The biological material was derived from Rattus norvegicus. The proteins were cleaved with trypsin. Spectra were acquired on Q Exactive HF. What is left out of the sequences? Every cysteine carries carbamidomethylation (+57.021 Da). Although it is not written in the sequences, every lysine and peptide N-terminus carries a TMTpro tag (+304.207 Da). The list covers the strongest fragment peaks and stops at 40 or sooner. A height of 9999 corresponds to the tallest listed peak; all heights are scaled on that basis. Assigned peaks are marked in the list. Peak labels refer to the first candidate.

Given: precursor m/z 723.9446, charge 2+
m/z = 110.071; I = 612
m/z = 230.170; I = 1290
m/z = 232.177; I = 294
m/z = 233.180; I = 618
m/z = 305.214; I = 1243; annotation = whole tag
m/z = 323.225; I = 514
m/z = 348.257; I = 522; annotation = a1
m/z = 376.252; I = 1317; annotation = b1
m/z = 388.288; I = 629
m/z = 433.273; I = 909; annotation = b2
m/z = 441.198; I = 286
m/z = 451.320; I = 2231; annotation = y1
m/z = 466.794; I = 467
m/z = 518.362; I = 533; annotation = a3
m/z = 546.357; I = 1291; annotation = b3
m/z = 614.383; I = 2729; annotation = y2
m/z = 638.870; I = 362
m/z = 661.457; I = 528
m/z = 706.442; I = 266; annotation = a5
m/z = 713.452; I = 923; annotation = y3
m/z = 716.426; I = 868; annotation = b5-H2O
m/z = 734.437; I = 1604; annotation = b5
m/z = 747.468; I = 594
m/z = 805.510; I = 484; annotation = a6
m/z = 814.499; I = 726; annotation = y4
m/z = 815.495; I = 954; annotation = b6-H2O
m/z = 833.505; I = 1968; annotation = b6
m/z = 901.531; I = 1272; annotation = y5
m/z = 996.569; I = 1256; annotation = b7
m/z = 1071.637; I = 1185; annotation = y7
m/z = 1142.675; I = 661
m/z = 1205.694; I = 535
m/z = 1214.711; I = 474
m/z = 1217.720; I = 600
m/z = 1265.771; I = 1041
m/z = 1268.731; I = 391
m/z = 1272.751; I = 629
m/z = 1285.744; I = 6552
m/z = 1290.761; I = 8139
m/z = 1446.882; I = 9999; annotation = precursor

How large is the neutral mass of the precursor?
M = (m/z − 1.00728) × 2 = 1445.875 Da.

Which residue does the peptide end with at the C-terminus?
Lysine, written K.

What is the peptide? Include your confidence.
AGLSTVYK, probability 99%

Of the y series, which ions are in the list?
y1, y2, y3, y4, y5 and y7.